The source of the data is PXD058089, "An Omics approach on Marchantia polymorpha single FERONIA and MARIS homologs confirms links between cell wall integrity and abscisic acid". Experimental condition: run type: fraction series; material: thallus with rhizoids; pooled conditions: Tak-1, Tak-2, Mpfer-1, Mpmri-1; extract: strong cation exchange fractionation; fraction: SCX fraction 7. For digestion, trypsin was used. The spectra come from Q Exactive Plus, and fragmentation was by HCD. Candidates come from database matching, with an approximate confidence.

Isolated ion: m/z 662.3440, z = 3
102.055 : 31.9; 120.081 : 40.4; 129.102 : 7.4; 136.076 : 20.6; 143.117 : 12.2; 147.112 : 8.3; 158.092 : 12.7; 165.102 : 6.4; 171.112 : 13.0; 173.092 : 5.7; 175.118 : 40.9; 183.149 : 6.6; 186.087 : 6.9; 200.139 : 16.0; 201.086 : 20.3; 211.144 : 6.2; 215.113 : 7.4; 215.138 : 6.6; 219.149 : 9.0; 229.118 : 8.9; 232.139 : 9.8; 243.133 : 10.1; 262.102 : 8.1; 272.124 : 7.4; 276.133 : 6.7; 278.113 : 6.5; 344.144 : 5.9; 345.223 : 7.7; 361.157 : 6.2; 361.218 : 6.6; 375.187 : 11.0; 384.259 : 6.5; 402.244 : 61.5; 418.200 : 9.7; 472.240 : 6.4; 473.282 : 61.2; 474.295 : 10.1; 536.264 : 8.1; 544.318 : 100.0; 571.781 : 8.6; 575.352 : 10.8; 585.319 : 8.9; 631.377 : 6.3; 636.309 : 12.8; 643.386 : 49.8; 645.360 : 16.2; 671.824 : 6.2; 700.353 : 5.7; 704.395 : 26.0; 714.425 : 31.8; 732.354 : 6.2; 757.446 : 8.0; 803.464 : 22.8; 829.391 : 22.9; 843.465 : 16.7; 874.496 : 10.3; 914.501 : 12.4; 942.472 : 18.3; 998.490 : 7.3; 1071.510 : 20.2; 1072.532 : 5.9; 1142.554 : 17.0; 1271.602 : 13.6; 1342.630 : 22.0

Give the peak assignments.
175.118 y1 +R | 232.139 y2 +G | 345.223 y3 +L | 402.244 y4 +G | 473.282 y5 +A | 544.318 y6 +A | 643.386 y7 +V | 714.425 y8 +A | 843.465 y9 +E | 914.501 y10 +A | 472.240 b4 | 585.319 b5 +L | 700.353 b6 +D | 829.391 b7 +E | 942.472 b8 +L | 1071.510 b9 +E | 536.264 b9++ | 1142.554 b10 +A | 571.781 b10++ | 1271.602 b11 +E | 636.309 b11++ | 1342.630 b12 +A | 671.824 b12++ | 158.092 y1-NH3 | 215.113 y2-NH3 | 143.117 AV-CO internal | 171.112 AV internal | 173.092 EA-CO internal | 201.086 EA internal | 215.138 EL-CO internal | 229.118 LD internal | 243.133 EL internal | 272.124 AEA internal | 344.144 DLD internal | 102.055 Imm-E

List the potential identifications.
DKLDLDELEAEAVAAGLGR (confidence 98%)

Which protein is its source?
SART-1 family protein DOT2 (AXG93_4776s1070, A0A176VUA6), residues 533 to 551.

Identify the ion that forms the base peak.
That's y6 at m/z 544.318, in other words the last 6 residues (AAGLGR), charge 1+.